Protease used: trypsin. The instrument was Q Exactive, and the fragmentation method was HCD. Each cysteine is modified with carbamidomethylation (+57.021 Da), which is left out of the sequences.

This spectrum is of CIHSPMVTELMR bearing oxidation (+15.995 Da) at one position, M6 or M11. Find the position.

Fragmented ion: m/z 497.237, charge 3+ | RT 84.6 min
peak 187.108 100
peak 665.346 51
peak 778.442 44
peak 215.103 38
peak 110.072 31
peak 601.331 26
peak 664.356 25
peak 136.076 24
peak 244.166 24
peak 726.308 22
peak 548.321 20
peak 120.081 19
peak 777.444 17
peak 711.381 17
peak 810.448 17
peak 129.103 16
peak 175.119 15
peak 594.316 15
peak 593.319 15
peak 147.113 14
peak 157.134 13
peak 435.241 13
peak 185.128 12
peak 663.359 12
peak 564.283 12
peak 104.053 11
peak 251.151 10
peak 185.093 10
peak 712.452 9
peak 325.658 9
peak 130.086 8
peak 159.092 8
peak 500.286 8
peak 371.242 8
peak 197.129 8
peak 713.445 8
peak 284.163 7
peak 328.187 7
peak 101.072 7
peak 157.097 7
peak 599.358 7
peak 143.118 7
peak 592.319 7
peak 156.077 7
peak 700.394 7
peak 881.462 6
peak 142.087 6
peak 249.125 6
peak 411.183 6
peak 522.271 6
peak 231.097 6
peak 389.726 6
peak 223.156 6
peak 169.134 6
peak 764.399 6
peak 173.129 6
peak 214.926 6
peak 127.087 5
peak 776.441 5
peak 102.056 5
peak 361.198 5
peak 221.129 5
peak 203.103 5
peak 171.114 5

The peptide is CIHSPMVTELM[+15.9949]R; the site is M11. There is a fit between y3 at 435.241, y4 at 564.283 and b6 at 726.308 and M11, and none between y3 at 435.241, y4 at 564.283 and b6 at 726.308 and M6.

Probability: 99%
Peak identities: 102.056: E immonium, 104.053: M immonium, 110.072: H immonium, 175.119: y1, 371.242: y3-CH4SO, 411.183: b3, 435.241: y3, 500.286: y4-CH4SO, 564.283: y4, 601.331: y5-CH4SO, 665.346: y11(2+), 726.308: b6, 764.399: y6